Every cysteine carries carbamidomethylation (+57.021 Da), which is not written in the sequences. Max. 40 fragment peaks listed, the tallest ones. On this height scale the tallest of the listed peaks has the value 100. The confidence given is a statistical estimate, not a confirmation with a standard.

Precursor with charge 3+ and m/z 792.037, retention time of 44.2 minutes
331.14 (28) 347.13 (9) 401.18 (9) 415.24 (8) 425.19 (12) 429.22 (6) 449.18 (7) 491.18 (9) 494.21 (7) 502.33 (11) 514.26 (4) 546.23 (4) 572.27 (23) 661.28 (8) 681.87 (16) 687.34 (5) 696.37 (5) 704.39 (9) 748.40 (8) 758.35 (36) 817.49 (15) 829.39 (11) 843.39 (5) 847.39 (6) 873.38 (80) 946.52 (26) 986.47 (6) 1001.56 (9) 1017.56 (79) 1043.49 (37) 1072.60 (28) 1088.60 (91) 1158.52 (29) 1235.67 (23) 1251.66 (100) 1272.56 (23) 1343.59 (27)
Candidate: GIDDIM(+15.99)VSLAANDGIDWFDYK (high, 99%)
Modifications: oxidation on M6 | Theoretical neutral mass: 2373.0835 Da | Bond coverage: 11 of 20 | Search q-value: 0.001 | Neutral mass: 2373.089 Da | Order taken from the database: G1-I5, V7-S8, L9-A10, F18-K21
Ions assigned: 572.27 (y4); 758.35 (y5); 873.38 (y6); 986.47 (y7); 1043.49 (y8); 1158.52 (y9); 1272.56 (y10); 1343.59 (y11); 514.26 (b5); 661.28 (b6); 847.39 (b8); 491.18 (int. DDIM(+15.99))

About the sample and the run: The sample was obtained from Arabidopsis thaliana. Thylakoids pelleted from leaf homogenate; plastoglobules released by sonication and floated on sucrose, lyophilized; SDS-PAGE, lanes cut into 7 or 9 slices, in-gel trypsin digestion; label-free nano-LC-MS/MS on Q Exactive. Conditions of this sample: strain: Col-0; time: 2.5 weeks growth; medium: soil, 16 hour photoperiod. Enzymatic digestion was performed using trypsin. The instrument in this experiment was Q Exactive.